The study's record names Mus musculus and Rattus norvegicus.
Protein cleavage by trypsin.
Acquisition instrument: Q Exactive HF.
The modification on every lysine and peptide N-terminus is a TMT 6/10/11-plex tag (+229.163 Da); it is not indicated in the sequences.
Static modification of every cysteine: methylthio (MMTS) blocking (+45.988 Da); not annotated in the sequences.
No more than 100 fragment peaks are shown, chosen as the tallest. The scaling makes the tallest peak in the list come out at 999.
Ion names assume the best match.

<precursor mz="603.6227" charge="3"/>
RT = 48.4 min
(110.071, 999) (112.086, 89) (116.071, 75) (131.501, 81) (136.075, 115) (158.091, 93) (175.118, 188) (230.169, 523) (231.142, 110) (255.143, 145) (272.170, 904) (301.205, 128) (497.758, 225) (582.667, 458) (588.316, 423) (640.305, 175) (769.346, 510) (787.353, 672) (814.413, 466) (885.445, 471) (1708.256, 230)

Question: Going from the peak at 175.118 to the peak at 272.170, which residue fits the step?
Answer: The peaks are 97.052 apart, matching proline (P) with residue mass 97.053.

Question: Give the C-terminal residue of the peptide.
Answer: The residue is arginine (R).

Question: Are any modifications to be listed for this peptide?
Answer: No, nothing to report.

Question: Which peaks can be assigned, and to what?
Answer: 175.12 -> y1 +R, 272.17 -> y2 +P, 787.35 -> y7, 301.21 -> b1 +A, 588.32 -> b4 +TEG, 814.41 -> b6 +PE, 885.45 -> b7 +A, 640.31 -> b11++, 769.35 -> b13++ +EE, 158.09 -> y1-NH3, 255.14 -> y2-NH3, 110.07 -> imm H, 112.09 -> imm R-NH3, 230.17 -> whole tag

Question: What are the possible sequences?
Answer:
#1 ATEGPEAHGAEEEPR [99%]

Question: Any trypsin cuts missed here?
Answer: No site was missed.

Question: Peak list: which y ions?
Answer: y1, y2 and y7.